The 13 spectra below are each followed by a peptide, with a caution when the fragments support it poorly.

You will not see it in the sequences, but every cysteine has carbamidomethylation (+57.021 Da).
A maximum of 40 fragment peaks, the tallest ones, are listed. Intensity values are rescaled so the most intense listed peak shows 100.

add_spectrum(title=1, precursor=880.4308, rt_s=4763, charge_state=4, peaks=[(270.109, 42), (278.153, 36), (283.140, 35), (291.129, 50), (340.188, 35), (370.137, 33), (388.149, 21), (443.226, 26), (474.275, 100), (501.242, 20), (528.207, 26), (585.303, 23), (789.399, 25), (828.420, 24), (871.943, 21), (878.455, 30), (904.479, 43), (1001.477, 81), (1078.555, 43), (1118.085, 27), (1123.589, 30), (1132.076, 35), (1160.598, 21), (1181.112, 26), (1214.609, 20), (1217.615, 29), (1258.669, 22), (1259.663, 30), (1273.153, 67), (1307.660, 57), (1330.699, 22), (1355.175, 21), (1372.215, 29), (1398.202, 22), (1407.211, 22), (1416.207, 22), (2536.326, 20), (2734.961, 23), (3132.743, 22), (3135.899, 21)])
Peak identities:
ion	m/z
y2	278.153
y4	474.275
y6	789.399
y8	1001.477
y8 2+	501.242
b11	1258.669
b15 2+	828.420
y5-H2O	585.303
int PGD	270.109
int QPG	283.140
int PDWE	528.207
b11 M+1	1259.663
What it could be:
1. IIKDVSEMDKVQPGDVLVSDMTDPDWEPVMK with an M+2 precursor: weak

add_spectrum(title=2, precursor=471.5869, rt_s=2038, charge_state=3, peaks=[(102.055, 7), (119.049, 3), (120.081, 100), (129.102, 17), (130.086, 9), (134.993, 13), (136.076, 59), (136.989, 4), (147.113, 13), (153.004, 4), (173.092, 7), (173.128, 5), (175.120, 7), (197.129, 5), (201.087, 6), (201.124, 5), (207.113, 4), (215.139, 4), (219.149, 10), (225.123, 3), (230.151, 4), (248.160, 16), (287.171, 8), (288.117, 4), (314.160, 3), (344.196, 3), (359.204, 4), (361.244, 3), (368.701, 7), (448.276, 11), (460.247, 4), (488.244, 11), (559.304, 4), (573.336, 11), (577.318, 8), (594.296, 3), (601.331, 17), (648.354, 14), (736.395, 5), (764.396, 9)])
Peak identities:
ion	m/z
y1	147.113
y2	248.160
y3	361.244
y4	448.276
y5	577.318
y6	648.354
b3	359.204
b4	488.244
b5	601.331
b6	764.396
y1-H2O	129.102
y1-NH3	130.086
y2-H2O	230.151
y5-H2O	559.304
a5	573.336
a6	736.395
int AE-CO	173.092
int SL-CO	173.128
int LT-H2O	197.129
int AE	201.087
int SL	201.124
int LT	215.139
int AES	288.117
Imm-E	102.055
Imm-Y	136.076
What it could be:
1. TTRELYAESLTK with an M+1 precursor: very strong

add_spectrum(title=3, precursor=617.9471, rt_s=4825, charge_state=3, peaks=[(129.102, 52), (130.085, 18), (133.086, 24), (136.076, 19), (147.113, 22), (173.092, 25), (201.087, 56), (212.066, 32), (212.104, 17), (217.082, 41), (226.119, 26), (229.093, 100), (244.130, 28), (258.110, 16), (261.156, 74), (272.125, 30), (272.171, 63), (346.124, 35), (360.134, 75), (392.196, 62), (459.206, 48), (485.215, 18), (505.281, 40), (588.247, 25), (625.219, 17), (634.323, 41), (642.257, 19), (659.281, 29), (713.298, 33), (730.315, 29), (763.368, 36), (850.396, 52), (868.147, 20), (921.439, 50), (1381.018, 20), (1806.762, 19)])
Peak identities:
ion	m/z
y1	147.113
y2	261.156
y3	392.196
y4	505.281
y5	634.323
y6	763.368
y1-H2O	129.102
y1-NH3	130.085
y2-NH3	244.130
int EAA	272.125
What it could be:
1. SNMVEAAAEANEELMNK with an M+1 precursor: strong

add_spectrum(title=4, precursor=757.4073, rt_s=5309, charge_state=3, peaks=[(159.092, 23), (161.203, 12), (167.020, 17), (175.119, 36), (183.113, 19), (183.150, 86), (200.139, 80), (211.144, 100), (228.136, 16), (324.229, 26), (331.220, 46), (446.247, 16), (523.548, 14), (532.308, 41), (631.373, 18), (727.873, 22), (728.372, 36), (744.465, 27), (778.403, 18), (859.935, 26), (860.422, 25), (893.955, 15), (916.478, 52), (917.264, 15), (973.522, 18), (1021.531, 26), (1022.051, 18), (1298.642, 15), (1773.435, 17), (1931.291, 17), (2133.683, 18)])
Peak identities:
ion	m/z
y1	175.119
y2	331.220
y3	446.247
y11 2+	727.873
y12 2+	778.403
y13 2+	859.935
y14 2+	916.478
y16 2+	1021.531
b2	228.136
a2	200.139
int IPI	324.229
y11 2+ M+1	728.372
What it could be:
1. NIPILYTPYIYFPIDDRR with an M+1 precursor: strong

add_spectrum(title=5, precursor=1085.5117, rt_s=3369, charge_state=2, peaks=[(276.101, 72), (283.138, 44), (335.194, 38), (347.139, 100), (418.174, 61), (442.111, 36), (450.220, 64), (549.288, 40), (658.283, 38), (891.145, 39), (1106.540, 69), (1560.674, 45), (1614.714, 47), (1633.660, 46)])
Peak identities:
ion	m/z
y3	335.194
y4	450.220
y5	549.288
y11	1106.540
b2	276.101
b3	347.139
b4	418.174
b3-CH4SO	283.138
What it could be:
1. M[Oxidation]QAAFEQLQGQTEAAVDTSK with an M+1 precursor: strong

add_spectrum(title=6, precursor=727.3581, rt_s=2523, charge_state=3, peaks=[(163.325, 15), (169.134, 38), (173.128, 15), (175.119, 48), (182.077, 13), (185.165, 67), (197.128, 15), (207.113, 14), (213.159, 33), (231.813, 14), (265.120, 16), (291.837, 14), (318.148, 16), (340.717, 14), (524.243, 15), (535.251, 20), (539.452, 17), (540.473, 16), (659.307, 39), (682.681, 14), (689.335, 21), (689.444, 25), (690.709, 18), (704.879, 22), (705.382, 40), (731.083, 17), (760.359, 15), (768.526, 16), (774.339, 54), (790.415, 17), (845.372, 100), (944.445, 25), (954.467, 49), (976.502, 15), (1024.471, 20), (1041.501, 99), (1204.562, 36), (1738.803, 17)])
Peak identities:
ion	m/z
y1	175.119
y7	659.307
y8	774.339
y9	845.372
y10	944.445
y11	1041.501
y12	1204.562
y17	1738.803
b2	213.159
b9	976.502
y11-NH3	1024.471
a2	185.165
int PV-CO	169.134
int PV	197.128
What it could be:
1. IVTQGYGKEYPVADN[Ammonia-loss]GSVSGR: very weak

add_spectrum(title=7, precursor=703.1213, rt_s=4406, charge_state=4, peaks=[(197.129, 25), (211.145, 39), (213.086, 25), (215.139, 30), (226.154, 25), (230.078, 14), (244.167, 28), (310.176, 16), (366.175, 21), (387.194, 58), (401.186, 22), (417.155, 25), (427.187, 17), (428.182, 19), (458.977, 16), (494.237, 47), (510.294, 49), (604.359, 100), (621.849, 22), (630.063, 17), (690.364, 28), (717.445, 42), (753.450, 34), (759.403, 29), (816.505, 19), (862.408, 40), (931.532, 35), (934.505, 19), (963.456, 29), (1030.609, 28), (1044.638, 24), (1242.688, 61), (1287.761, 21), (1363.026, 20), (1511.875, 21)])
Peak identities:
ion	m/z
y5	604.359
y6	717.445
y7	816.505
y8	931.532
y9	1030.609
y11	1242.688
y11 2+	621.849
y14 2+	759.403
b3	366.175
b5	494.237
b7	690.364
b9	862.408
b10	963.456
int PV	197.129
int LP	211.145
int PD	213.086
int TL	215.139
int PDVD	427.187
What it could be:
1. DIHGAPVGDTLTLSSTPDVDVLPGFKR with an M+2 precursor: strong

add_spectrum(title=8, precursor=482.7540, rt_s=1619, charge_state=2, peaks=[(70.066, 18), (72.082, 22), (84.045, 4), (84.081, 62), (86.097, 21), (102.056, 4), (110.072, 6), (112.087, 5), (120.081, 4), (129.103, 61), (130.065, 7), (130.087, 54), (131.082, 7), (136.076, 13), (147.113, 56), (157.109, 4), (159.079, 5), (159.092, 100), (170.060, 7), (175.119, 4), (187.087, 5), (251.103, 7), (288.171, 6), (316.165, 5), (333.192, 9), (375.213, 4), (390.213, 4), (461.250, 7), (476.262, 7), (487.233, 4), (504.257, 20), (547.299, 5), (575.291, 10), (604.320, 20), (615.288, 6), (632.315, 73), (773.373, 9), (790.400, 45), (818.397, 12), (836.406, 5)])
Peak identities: nothing assigned
What it could be: no reliable match

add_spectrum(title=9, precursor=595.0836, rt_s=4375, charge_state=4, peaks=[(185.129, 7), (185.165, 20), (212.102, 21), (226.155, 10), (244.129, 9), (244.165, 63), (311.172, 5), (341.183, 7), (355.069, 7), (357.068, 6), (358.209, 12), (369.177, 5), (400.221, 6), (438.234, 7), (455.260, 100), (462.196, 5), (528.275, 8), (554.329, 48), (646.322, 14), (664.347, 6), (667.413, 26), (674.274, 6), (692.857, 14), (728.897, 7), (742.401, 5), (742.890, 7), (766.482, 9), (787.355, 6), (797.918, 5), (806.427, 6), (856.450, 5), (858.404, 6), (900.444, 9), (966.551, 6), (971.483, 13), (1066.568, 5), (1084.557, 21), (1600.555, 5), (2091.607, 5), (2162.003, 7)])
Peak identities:
ion	m/z
y2	244.165
y3	358.209
y4	455.260
y5	554.329
y6	667.413
y7	766.482
b2	185.129
b5	646.322
b7	858.404
b8	971.483
b9	1084.557
b11 2+	664.347
b12 2+	692.857
b13 2+	742.401
b14 2+	806.427
y2-H2O	226.155
y3-NH3	341.183
y4-NH3	438.234
b9-H2O	1066.568
b14-NH3 2+	797.918
int PN	212.102
int KD	244.129
int VPN	311.172
int KDGV	400.221
int KDW[Dioxidation]	462.196
What it could be:
1. ALKDW[Dioxidation]PDLLKDGVQVIVPNPK: strong

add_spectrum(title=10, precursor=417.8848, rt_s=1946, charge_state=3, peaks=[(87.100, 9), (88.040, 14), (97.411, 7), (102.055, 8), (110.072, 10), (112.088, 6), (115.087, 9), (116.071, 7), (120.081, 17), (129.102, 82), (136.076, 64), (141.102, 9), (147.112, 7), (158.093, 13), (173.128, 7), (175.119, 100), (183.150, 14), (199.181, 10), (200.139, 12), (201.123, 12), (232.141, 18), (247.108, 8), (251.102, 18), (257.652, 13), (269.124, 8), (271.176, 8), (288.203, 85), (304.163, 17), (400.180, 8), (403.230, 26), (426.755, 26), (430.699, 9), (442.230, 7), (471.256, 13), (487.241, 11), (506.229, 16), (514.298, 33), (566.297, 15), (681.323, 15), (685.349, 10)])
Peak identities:
ion	m/z
y1	175.119
y2	288.203
y3	403.230
y4	566.297
y5	681.323
b5	471.256
b7	685.349
y1-NH3	158.093
y2-NH3	271.176
Imm-D	88.040
Imm-R-NH3	112.088
Imm-Y	136.076
What it could be:
1. VKDAGVDYDLR with an M+1 precursor: very strong

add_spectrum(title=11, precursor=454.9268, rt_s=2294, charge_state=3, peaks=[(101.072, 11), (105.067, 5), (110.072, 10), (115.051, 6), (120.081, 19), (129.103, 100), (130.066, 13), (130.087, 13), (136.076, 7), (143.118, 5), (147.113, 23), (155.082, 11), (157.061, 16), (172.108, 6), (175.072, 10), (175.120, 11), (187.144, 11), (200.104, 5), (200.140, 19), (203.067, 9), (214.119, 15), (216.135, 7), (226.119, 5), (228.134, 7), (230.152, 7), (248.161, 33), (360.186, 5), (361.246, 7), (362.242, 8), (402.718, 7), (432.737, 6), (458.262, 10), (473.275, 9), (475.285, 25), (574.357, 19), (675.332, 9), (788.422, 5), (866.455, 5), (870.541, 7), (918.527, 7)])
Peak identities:
ion	m/z
y1	147.113
y2	248.161
y3	361.246
y4	475.285
y5	574.357
y9	918.527
b2	203.067
b7	675.332
b8	788.422
y1-H2O	129.103
y1-NH3	130.087
y2-H2O	230.152
y4-NH3	458.262
a2	175.072
int KSSG	360.186
What it could be:
1. SDLKSSGLVNITK with an M+1 precursor: very strong

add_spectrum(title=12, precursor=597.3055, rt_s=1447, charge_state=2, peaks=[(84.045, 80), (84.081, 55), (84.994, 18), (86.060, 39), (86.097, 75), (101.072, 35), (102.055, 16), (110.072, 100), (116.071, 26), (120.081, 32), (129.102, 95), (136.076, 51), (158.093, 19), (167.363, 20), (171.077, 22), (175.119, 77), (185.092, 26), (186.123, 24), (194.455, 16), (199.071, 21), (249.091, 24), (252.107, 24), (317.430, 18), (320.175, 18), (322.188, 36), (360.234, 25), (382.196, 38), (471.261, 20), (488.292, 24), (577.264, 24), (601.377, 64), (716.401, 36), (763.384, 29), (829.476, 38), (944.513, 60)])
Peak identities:
ion	m/z
y1	175.119
y3	360.234
y4	488.292
y5	601.377
y6	716.401
y8	944.513
b2	249.091
y1-NH3	158.093
y4-NH3	471.261
b2-CH4SO	185.092
Imm-Q-NH3	84.045
Imm-K-NH3	84.081
Imm-L/I	86.097
Imm-Q	101.072
What it could be:
1. M[Oxidation]TDLDLQGKR with an M+1 precursor: very strong

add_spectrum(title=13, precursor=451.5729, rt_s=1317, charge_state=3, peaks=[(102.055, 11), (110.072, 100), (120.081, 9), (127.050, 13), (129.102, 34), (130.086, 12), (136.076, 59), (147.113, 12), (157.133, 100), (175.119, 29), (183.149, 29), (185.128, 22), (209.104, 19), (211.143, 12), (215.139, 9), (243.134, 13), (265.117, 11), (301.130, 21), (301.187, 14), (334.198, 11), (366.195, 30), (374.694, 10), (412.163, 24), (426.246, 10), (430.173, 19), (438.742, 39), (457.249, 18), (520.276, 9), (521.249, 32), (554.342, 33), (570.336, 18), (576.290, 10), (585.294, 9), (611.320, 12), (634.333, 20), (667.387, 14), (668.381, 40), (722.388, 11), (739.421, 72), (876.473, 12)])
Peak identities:
ion	m/z
y1	147.113
y3	301.187
y5	554.342
y6	668.381
y7	739.421
y8	876.473
y8 2+	438.742
y9 2+	520.276
b2	185.128
y1-H2O	129.102
y1-NH3	130.086
y7-NH3	722.388
y10-NH3 2+	576.290
a2	157.133
int HA	209.104
int LE-CO	215.139
int LE	243.134
int YH	301.130
int EYH-H2O	412.163
int EYH	430.173
Imm-E	102.055
Imm-H	110.072
Imm-Y	136.076
What it could be:
1. ALEYHANPRPGK: very strong

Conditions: enzyme=trypsin. Mass spectrometer: Q Exactive. Fragmentation method: HCD.